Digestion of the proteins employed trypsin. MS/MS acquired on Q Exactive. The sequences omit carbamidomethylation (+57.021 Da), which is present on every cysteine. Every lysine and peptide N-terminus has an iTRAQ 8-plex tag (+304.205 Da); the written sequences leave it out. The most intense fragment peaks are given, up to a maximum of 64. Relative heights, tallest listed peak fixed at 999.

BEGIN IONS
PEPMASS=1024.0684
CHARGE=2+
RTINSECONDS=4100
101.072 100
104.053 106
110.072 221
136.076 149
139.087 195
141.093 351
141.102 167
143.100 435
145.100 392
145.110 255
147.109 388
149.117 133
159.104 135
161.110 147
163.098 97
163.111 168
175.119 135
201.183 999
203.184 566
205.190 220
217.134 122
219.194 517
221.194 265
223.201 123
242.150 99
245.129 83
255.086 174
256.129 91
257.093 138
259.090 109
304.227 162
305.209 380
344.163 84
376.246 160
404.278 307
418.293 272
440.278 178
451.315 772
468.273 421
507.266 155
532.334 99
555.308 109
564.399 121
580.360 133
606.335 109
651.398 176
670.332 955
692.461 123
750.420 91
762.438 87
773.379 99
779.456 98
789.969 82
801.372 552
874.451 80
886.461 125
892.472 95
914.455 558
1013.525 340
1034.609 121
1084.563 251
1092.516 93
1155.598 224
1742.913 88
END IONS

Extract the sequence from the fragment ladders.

A neutral mass of 2046.122 Da follows from the precursor at m/z 1024.0684 with charge 2+.

In the y series, reading runs from the C-terminus and begins at water plus a proton (19.018):
y1 451.315: +432.297 = K(+304.21)
y2 580.360: +129.045 = E
y3 651.398: +71.038 = A
y4 779.456: +128.058 = Q
y? 1034.609: +255.153 = tentatively R + V, order unknown
The gap from the last y ion to the whole peptide (MH+) is 1012.52, which corresponds to an open gap

b-ion series, N-terminus onward, starting at 1.007 (a proton):
b1 468.273: +467.266 = Y with the terminal +304.21
b2 555.308: +87.035 = S
b3 670.332: +115.024 = D
b4 801.372: +131.040 = M
b5 914.455: +113.083 = L/I
b6 1013.525: +99.070 = V
b7 1084.563: +71.038 = A
b8 1155.598: +71.035 = A

Across the two ladders, b 1155.598 to the complement of y 779.456: 113.08 = L/I

The peptide assignment is YSDMIVAAIQAEK, for which the calculated mass is 2046.128 Da. Note that the steps do not separate L from I.

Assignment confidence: secure
Fragment assignments: {"imm(Q)": 101.072, "imm(M)": 104.053, "imm(Y)": 136.076, "internal VAA": 242.150, "whole tag": 305.209, "a1": 440.278, "y1": 451.315, "b1": 468.273, "b2": 555.308, "y2": 580.360, "y3": 651.398, "b3": 670.332, "a4": 773.379, "y4": 779.456, "b4": 801.372, "a5": 886.461, "b5": 914.455, "b6": 1013.525, "y7": 1034.609, "b7": 1084.563, "b8": 1155.598}